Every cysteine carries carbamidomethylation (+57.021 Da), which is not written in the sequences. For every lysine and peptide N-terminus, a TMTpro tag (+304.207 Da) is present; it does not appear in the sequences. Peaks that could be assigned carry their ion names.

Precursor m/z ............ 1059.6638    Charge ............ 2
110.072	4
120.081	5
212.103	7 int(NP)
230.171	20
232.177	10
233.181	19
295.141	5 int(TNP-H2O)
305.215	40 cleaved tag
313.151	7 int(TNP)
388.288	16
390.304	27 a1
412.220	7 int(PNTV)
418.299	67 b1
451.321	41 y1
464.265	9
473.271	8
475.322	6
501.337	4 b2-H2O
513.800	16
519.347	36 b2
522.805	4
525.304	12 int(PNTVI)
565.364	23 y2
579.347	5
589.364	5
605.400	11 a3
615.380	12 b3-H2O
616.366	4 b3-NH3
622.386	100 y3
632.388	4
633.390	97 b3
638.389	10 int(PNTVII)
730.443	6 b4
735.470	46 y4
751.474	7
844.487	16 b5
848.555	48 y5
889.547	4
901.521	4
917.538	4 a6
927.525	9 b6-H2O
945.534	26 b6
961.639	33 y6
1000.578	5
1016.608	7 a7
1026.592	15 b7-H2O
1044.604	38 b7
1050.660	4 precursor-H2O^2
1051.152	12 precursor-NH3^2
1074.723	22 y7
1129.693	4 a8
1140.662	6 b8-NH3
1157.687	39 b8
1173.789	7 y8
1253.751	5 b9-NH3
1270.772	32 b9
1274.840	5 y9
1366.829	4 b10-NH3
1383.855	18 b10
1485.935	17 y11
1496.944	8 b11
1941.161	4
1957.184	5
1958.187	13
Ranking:
1. LTNPNTVIILIGNK (0.99)
Chemical formula: C84[13C]14H170N20[15N]4O26; Error: +2.9 ppm; Share of listed intensity explained: 84%; Bond coverage: 13 of 13; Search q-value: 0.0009; Protein: Ras-related protein Rab-14 (RAB14, P61106); Position in protein: 112-125; Species: Homo sapiens; Neutral mass: 2117.313 Da

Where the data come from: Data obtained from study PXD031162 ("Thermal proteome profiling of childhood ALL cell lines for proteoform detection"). The biological source of the sample is Homo sapiens. Sample details: material: cells; health: childhood B cell precursor acute lymphoblastic leukemia; extract: soluble protein after heat treatment; fraction: 56. Enzymatic digestion was performed using trypsin. Acquired on Q Exactive HF with HCD.